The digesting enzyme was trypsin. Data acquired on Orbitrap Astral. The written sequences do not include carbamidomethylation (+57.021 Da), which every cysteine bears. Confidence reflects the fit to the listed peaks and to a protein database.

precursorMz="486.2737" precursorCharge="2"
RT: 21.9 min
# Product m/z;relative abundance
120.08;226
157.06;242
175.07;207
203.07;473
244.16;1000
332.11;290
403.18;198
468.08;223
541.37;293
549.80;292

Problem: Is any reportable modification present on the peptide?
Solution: No, nothing to report.

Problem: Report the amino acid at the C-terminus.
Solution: Lysine, symbol K.

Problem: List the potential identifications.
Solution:
* SDEVIAIPK [99%]

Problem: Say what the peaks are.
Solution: 244.16 -> y2; 203.07 -> b2; 541.37 -> y5; 332.11 -> b3; 175.07 -> a2

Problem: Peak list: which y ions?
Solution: y2 and y5.

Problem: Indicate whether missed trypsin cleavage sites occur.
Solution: Zero missed sites.

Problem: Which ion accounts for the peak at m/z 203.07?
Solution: At m/z 203.07: b2, corresponding to the first 2 residues (SD), charge 1+.